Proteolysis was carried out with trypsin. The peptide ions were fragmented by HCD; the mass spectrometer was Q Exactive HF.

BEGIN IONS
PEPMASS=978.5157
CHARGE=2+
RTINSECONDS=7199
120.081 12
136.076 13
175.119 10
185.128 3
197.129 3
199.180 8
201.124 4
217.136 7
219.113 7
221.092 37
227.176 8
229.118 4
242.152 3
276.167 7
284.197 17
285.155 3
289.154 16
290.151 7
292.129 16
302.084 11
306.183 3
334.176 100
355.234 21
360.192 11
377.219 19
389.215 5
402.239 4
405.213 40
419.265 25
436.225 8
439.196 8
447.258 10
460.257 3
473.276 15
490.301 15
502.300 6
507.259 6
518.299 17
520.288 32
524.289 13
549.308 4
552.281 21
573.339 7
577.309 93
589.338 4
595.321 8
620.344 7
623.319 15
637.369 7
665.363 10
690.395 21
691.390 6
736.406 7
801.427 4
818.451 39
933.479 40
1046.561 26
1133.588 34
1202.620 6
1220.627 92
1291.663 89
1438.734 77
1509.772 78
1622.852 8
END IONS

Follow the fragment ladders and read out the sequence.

Precursor m/z = 978.5157, charge = 2+, neutral mass = 1955.017 Da.

y series read C-terminus first; origin at water plus a proton (19.018):
y1 175.119: +156.101 = R
y2 276.167: +101.048 = T
y4 520.288: +244.121 = possibly F + P, or L/I + M
y5 577.309: +57.021 = G
y6 690.395: +113.086 = L/I
y7 818.451: +128.056 = Q
y8 933.479: +115.028 = D
y9 1046.561: +113.082 = L/I
y10 1133.588: +87.027 = S
y11 1220.627: +87.039 = S
y12 1291.663: +71.036 = A
y13 1438.734: +147.071 = F
y14 1509.772: +71.038 = A
y15 1622.852: +113.080 = L/I
From the end of the y ladder to the whole peptide (MH+): 333.17 = a gap (residues unknown)

Stepping through the b ions from the N-terminus, beginning from a proton (1.007):
b2 221.092: +220.085 = possibly G + Y
b3 334.176: +113.084 = L/I
b4 447.258: +113.082 = L/I
b5 518.299: +71.041 = A
b6 665.363: +147.064 = F
b7 736.406: +71.043 = A

These steps get as far as {220.085}LLAFASSLDQLG{244.121}TR, leaving the gaps open. Read L as L or I.

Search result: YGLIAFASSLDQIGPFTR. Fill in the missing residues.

220.085: YG, 220.085 by calculation
244.121: PF, 244.121 by calculation
Calculated mass 1955.015 Da; observed 1955.017 Da.

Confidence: near certain
Fragment annotation: Imm-F (120.08) | Imm-Y (136.08) | y(1) (175.12) | int(IA) (185.13) | int(LI-CO) (199.18) | int(SL) (201.12) | int(AF) (219.11) | b(2) (221.09) | int(LI) (227.18) | int(LD) (229.12) | int(QI) (242.15) | y(2) (276.17) | int(GLI) (284.20) | int(AFA) (290.15) | a(3) (306.18) | b(3) (334.18) | int(GLIA) (355.23) | a(4) (419.27) | b(4) (447.26) | a(5) (490.30) | b(5) (518.30) | y(4) (520.29) | y(5) (577.31) | a(6) (637.37) | b(6) (665.36) | y(6) (690.40) | b(7) (736.41) | y(7)-NH3 (801.43) | y(7) (818.45) | y(8) (933.48) | y(9) (1046.56) | y(10) (1133.59) | y(11)-H2O (1202.62) | y(11) (1220.63) | y(12) (1291.66) | y(13) (1438.73) | y(14) (1509.77) | y(15) (1622.85)